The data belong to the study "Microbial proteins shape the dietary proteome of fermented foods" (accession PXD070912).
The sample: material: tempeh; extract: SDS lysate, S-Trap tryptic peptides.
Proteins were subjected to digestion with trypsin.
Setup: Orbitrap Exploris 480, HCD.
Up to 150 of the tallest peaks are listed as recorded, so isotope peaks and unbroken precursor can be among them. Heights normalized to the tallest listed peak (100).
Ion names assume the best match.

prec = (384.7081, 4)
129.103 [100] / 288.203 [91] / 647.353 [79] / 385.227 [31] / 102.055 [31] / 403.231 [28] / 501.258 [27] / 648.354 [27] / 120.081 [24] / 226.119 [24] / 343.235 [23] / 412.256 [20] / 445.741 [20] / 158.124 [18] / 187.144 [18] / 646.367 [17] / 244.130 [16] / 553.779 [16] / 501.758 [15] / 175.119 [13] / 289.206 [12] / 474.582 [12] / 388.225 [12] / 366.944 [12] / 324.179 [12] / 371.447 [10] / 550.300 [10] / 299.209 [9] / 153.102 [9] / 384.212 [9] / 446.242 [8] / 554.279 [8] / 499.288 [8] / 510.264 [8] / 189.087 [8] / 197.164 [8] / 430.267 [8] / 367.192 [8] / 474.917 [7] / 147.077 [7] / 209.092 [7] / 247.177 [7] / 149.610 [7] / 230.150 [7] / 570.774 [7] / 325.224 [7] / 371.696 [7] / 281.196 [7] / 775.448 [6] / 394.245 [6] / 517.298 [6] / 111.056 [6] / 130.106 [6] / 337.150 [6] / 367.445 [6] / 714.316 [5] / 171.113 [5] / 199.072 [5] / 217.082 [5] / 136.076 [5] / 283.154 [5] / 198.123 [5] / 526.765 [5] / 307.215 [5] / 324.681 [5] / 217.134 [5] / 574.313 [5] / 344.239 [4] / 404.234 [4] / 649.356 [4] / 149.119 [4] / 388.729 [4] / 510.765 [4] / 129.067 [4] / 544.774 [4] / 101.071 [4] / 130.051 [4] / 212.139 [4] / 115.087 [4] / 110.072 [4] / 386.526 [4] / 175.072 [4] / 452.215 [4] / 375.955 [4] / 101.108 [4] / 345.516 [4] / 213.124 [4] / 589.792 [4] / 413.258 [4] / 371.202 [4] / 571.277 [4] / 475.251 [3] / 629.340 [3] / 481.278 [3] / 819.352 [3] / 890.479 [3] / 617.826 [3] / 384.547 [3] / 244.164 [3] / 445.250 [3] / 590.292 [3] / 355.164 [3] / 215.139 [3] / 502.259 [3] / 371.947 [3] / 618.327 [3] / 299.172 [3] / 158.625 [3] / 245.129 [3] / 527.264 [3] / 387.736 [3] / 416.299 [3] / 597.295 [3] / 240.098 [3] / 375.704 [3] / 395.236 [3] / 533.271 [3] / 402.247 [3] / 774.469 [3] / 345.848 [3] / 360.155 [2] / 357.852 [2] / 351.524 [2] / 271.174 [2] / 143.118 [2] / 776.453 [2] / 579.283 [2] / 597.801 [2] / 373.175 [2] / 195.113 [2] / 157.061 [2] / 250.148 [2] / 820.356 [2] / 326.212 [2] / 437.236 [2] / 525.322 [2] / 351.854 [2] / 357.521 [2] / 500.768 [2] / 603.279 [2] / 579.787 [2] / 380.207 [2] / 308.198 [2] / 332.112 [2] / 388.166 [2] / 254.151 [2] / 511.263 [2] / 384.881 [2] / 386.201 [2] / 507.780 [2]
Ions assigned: 101.108 a_1, 102.055 imm(E), 120.081 imm(F), 147.077 int(SS-CO), 157.061 int(SS-H2O), 175.072 int(SS), 175.119 y_1, 187.144 int(TI-CO), 189.087 int(SE-CO), 199.072 int(SE-H2O), 212.139 b_2-H2O, 213.124 b_2-NH3, 215.139 int(TI), 217.082 int(SE), 217.134 int(PF-CO), 230.150 b_2, 244.130 int(DK), 245.129 int(PF), 250.148 b_5-H2O^2, 271.174 y_2-NH3, 288.203 y_2, 289.206 y_2 13C, 324.179 y_5^2, 324.681 y_5^2 13C, 325.224 b_3-H2O, 326.212 b_3-NH3, 332.112 int(SED), 343.235 b_3, 344.239 b_3 13C, 355.164 int(EDK-H2O), 360.155 int(PFN[Deamidated]), 373.175 int(EDK), 380.207 prec-H2O^4, 388.225 y_6^2, 388.729 y_6^2 13C, 403.231 y_3, 404.234 y_3 13C, 412.256 b_4-H2O, 413.258 b_4-H2O 13C, 430.267 b_4, 445.741 y_7^2, 446.242 y_7^2 13C, 499.288 b_5-H2O, 501.258 y_8-H2O^2, 501.758 y_8-H2O^2 13C, 502.259 y_8-H2O^2 13C2, 510.264 y_8^2, 510.765 y_8^2 13C, 511.263 y_8^2 13C2, 517.298 b_5, 533.271 y_4-NH3, 544.774 y_9-H2O^2, 550.300 y_4, 553.779 y_9^2, 554.279 y_9^2 13C, 597.295 y_10^2, 597.801 y_10^2 13C, 647.353 y_5, 648.354 y_5 13C, 649.356 y_5 13C2, 775.448 y_6, 776.453 y_6 13C, 890.479 y_7
Sequence: KTISSEDKPFN[Deamidated]LR (0.99)
Chemical formula: C67H110N18O23
Monoisotopic mass: 1534.7991 Da
Precursor error: +2.7 ppm
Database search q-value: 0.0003
Neutral mass: 1534.803 Da
Stretches of unproven order: K1-T2